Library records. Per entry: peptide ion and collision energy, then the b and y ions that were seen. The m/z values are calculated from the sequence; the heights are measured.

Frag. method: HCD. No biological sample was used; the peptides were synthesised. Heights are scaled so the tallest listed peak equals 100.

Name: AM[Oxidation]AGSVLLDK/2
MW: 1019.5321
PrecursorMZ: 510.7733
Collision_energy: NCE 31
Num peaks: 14
147.1128 65 y1
219.0798 68 b2
262.1397 52 y2
290.1169 15 b3
375.2238 30 y3
488.3079 17 y4
533.2388 8 b6
587.3763 5 y5
646.3229 9 b7
674.4083 11 y6
731.4298 56 y7
759.4069 3 b8
802.4669 100 y8
949.5023 4 y9

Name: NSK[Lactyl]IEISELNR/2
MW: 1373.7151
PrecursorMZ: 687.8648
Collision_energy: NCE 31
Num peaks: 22
175.1190 15 y1
202.0822 6 b2
289.1619 7 y2
309.6639 1 y5^2
379.2082 1 b6^2
402.1983 74 b3
402.2459 9 y3
515.2824 7 b4
531.2885 10 y4
587.3273 2 y9^2
600.8090 1 b10^2
618.3206 46 y5
630.8433 1 y10^2
644.3250 5 b5
731.4046 35 y6
757.4091 1 b6
844.4411 2 b7
860.4472 100 y7
973.5313 80 y8
1086.5677 1 b9
1173.6473 12 y9
1260.6794 1 y10

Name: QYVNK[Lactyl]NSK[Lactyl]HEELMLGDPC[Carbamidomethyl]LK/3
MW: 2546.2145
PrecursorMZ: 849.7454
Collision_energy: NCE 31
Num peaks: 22
147.1128 65 y1
260.1969 48 y2
292.1292 100 b2
391.1976 42 b3
410.2034 3 b6^2
420.2275 2 y3
505.2405 9 b4
622.3069 8 b9^2
652.8149 4 y11^2
689.3287 27 y6
751.3495 19 b11^2
802.4128 2 y7
807.8915 1 b12^2
819.3995 7 b6
821.4024 4 y13^2
864.9184 11 y14^2
906.4316 3 b7
929.9538 1 b14^2
1079.0194 5 y17^2
1106.5476 7 b8
1175.5798 3 y10
1243.6066 9 b9

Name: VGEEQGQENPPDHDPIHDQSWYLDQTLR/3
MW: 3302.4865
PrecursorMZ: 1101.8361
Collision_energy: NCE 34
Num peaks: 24
157.0972 15 b2
175.1190 62 y1
286.1397 17 b3
288.2030 8 y2
415.1823 20 b4
517.3093 67 y4
543.2409 13 b5
600.2624 12 b6
632.3362 19 y5
781.3734 34 y12^2
886.4418 27 y14^2
908.4836 34 y7
971.4065 10 b9
1012.4847 29 y16^2
1094.5629 22 y8
1167.0509 100 y19^2
1181.5950 36 y9
1224.0724 16 y20^2
1309.6536 45 y10
1381.1337 15 y23^2
1424.6804 48 y11
1561.7394 28 y12
1771.8762 59 y14
1886.9032 15 y15

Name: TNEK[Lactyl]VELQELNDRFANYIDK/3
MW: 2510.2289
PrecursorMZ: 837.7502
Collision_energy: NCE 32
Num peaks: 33
147.1128 42 y1
216.0979 70 b2
262.1397 64 y2
345.1405 34 b3
375.2238 19 y3
538.2871 13 y4
545.2566 28 b4
572.2800 4 b9^2
628.3069 15 y10^2
628.8221 2 b10^2
644.3250 4 b5
652.3301 5 y5
684.8489 15 y11^2
685.8436 2 b11^2
723.3672 11 y6
749.3702 10 y12^2
773.3676 1 b6
813.3995 27 y13^2
869.9416 43 y14^2
870.4356 35 y7
886.4517 1 b7
934.4629 70 y15^2
983.9971 100 y16^2
987.4818 1 b16^2
1026.5367 3 y8
1084.0552 36 y17^2
1125.5555 5 b18^2
1141.5636 7 y9
1148.5764 15 y18^2
1255.6066 7 y10
1368.6907 6 y11
1497.7333 5 y12
1738.8759 7 y14

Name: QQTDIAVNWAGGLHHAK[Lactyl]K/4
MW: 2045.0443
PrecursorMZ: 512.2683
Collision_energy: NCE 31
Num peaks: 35
147.1128 22 y1
257.1244 18 b2
278.1661 10 y4^2
346.6956 15 y5^2
347.2289 13 y2
358.1721 4 b3
418.2660 15 y3
431.7483 7 y7^2
460.2591 61 y8^2
473.1991 18 b4
495.7776 100 y9^2
525.2914 1 y14^3
555.3250 27 y4
567.2815 2 b16^3
586.2831 27 b5
588.8173 53 y10^2
597.3163 1 y16^3
645.8387 35 y11^2
657.3203 41 b6
692.3839 15 y5
695.3729 12 y12^2
730.8915 4 y13^2
746.3706 4 b14^2
756.3887 4 b7
805.4679 2 y6
844.9470 1 y15^2
850.4186 66 b16^2
862.4894 5 y7
870.4316 11 b8
895.4708 1 y16^2
919.5108 25 y8
990.5479 21 y9
1127.5480 1 b10
1290.6702 1 y11
1460.7758 1 y13